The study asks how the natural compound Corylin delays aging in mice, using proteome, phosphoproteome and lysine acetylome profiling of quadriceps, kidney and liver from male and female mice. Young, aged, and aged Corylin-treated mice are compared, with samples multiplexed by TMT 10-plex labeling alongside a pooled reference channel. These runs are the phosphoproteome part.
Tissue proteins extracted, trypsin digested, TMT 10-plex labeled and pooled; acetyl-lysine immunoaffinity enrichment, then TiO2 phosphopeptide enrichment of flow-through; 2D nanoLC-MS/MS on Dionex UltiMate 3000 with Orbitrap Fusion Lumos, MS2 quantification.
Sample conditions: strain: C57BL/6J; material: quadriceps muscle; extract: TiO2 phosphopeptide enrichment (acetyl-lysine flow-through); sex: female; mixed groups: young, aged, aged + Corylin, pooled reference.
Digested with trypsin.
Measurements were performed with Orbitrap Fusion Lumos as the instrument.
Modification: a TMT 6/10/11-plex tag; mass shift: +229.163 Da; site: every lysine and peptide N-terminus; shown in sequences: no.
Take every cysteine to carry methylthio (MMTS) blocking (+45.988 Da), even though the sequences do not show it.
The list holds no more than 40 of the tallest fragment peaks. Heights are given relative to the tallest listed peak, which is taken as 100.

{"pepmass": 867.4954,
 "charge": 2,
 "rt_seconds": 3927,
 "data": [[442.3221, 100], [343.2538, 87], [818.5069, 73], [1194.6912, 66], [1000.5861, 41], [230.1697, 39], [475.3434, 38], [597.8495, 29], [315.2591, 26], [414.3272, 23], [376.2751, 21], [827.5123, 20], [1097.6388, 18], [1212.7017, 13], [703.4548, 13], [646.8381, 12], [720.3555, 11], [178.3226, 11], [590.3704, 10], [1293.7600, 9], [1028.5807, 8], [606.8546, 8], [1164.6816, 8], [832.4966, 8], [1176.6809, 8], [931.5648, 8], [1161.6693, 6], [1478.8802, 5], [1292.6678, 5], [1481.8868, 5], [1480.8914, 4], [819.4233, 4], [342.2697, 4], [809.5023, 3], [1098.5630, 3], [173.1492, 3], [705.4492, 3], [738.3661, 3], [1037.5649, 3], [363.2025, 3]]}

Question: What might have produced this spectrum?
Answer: LVPPS[+79.9663]VELDVK, secure

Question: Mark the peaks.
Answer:
whole tag 230.1697
a(1) 315.2591
b(1) 343.2538
y(1) 376.2751
a(2) 414.3272
b(2) 442.3221
y(2) 475.3434
y(3) 590.3704
y(9)-H3PO4++ 597.8495
y(9)++ 646.8381
y(4) 703.4548
b(5)-H3PO4 705.4492
parent-H3PO4++ 818.5069
y(5) 832.4966
y(6) 931.5648
y(7)-H3PO4 1000.5861
y(8)-H3PO4 1097.6388
y(7) 1098.5630
b(9)-H3PO4 1161.6693
y(9)-H3PO4 1194.6912
y(9) 1292.6678
y(10)-H3PO4 1293.7600

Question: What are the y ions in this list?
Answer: y1, y2, y3, y4, y5, y6, y7 and y9.

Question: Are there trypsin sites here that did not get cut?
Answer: Zero.